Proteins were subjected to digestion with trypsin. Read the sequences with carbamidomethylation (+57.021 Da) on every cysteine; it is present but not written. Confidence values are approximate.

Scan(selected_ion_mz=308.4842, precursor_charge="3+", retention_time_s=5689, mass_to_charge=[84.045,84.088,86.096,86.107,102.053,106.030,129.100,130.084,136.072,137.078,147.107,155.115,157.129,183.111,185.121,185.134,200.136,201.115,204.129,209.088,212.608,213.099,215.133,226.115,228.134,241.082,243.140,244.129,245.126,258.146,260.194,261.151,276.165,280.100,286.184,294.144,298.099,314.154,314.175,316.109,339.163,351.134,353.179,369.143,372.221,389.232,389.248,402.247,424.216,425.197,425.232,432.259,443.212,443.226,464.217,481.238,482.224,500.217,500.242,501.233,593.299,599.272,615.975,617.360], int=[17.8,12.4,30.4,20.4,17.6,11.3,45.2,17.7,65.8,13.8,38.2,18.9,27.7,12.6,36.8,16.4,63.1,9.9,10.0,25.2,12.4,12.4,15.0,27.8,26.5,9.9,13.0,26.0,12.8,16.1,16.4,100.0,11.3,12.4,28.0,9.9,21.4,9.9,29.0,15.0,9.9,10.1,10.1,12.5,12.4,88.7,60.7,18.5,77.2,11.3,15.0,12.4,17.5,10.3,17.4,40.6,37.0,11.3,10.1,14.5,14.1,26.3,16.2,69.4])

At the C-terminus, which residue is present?
K (lysine).

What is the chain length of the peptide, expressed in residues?
Residues: 8.

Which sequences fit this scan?
ALEEGYNK
Confidence: good
Close rivals: none found

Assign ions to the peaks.
84.045 -> imm E-H2O, 86.096 -> imm L/I, 129.100 -> y1-H2O, 130.084 -> y1-NH3, 244.129 -> y2-NH3, 261.151 -> y2, 314.175 -> b3, 424.216 -> y3, 425.197 -> b4-H2O, 443.212 -> b4, 464.217 -> y4-NH3, 481.238 -> y4, 482.224 -> b5-H2O, 500.242 -> b5

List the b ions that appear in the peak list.
b3, b4 and b5.

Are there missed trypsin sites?
There are none.